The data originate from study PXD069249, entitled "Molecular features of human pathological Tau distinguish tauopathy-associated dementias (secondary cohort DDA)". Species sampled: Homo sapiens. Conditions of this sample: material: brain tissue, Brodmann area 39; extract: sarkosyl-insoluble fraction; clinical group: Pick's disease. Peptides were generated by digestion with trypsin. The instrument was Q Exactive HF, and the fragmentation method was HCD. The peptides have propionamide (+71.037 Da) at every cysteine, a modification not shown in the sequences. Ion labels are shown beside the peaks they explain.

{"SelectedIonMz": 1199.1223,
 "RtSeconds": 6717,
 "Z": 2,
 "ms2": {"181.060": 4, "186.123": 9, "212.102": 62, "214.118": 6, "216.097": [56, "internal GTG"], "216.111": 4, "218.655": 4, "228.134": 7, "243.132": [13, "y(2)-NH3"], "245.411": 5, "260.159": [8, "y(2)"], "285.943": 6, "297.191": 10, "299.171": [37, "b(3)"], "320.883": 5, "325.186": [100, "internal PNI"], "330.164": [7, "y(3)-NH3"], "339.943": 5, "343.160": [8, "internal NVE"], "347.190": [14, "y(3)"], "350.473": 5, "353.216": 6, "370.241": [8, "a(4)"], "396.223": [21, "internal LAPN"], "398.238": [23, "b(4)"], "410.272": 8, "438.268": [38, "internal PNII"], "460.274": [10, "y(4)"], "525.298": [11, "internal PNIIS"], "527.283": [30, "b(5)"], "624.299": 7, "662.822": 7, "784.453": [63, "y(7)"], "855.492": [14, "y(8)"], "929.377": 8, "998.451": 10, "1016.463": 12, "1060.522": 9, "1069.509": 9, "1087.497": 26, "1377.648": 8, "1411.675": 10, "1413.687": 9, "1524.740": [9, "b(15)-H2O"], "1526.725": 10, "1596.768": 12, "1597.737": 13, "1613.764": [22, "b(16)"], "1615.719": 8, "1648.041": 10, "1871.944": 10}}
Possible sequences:
  ALNVEPDGTGLTCSLAPNIISQL, probability 90%
PTMs: only the fixed ones
Matched intensity: 60%
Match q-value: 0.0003
Protein: Peroxiredoxin-5, mitochondrial (PRDX5, P30044)
Organism: Homo sapiens
Observed mass: 2396.230 Da